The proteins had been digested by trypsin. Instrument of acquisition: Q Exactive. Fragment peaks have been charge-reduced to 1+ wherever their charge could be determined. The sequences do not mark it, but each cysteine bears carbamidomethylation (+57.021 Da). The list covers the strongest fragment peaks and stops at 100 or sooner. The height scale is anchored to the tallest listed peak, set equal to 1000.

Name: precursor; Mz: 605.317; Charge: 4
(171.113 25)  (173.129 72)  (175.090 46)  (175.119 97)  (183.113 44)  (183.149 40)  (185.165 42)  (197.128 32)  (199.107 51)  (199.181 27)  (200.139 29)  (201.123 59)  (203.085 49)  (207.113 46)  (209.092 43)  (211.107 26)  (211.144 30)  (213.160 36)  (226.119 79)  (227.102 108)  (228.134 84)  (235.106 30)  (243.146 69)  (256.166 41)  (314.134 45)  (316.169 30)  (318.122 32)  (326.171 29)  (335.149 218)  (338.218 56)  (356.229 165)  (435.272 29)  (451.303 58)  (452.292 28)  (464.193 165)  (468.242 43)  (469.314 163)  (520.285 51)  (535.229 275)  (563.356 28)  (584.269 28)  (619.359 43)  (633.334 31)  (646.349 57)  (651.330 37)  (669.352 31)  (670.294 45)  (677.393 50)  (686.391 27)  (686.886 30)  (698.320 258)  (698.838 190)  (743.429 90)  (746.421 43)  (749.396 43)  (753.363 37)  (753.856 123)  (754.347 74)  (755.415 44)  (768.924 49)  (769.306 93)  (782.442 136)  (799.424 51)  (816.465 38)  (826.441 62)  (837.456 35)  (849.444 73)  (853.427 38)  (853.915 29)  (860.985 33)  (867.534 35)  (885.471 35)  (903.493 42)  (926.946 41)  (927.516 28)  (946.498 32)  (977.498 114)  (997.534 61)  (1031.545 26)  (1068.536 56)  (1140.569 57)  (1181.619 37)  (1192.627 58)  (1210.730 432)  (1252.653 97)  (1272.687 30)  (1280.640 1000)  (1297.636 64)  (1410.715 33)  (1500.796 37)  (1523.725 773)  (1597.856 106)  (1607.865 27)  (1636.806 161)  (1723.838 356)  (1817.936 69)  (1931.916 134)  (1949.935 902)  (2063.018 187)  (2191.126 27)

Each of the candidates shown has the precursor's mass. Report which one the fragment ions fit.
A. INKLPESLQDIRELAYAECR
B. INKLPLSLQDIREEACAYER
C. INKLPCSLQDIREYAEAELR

Choose A, INKLPESLQDIRELAYAECR. Match counts for b and y ions: 18 for A, 9 for B and 8 for C.

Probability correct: 0.99
Interpreted peaks:
  173.13 SL-CO internal
  175.12 y1
  183.11 SL-H2O internal
  183.15 LP-CO internal
  199.11 PE-CO internal
  200.14 a2
  201.12 SL internal
  207.11 AY-CO internal
  209.09 PE-H2O internal
  211.11 b2-NH3
  211.14 LP internal
  227.10 PE internal
  228.13 b2
  235.11 AY internal
  243.15 NK internal
  314.13 PES internal
  318.12 y2-NH3
  335.15 y2
  338.22 b3-H2O
  356.23 b3
  451.30 b4-H2O
  464.19 y3
  469.31 b4
  535.23 y4
  677.39 b6-H2O
  753.36 y12-H2O++
  753.86 y12-NH3++
  768.92 b13++
  782.44 b7
  816.47 b14-H2O++
  853.43 y14-H2O++
  853.92 y14-NH3++
  860.99 b15++
  926.95 y15++
  1280.64 y10
  1523.73 y12
  1636.81 y13
  1723.84 y14
  1931.92 y16-H2O
  1949.94 y16
  2063.02 y17
  2191.13 y18